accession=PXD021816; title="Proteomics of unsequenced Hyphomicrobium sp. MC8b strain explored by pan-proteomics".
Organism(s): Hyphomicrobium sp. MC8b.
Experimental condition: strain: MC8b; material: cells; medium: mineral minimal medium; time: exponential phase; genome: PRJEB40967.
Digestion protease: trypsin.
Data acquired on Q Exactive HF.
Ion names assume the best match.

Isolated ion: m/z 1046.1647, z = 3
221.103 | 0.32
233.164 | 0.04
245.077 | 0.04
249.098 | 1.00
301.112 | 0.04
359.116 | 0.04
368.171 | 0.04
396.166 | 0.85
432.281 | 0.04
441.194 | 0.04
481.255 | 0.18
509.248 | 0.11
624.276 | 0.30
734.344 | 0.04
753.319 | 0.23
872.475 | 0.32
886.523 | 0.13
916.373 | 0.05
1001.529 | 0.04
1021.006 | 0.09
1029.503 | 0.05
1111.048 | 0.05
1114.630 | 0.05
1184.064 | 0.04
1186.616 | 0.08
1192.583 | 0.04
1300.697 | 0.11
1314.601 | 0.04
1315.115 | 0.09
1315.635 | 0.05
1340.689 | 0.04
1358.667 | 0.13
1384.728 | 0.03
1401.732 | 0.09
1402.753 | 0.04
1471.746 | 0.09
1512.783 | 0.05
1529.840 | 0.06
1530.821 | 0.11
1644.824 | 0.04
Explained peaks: 221.103: a2 | 245.077: int. DE | 249.098: b2 | 301.112: int. GNE | 368.171: a3 | 396.166: b3 | 481.255: a4 | 509.248: b4 | 624.276: b5 | 753.319: b6 | 886.523: y8 | 916.373: b7 | 1001.529: y9 | 1021.006: y18-NH3++ | 1029.503: y18++ | 1111.048: y19++ | 1114.630: y10 | 1184.064: y20-NH3++ | 1192.583: y20++ | 1300.697: y11 | 1314.601: y22++ | 1384.728: y12-NH3 | 1401.732: y12 | 1512.783: y13-NH3 | 1529.840: y13 | 1644.824: y14
Candidate sequences:
- [-17.0265]-QHFIDEYYGNELDQTWLDRVANNGKK, 99%
Mods: cyclisation to pyroglutamate on the N-terminus; Molecular formula: C140H202N38O45; Calculated mass: 3135.4686 Da; Share of listed intensity explained: 78%; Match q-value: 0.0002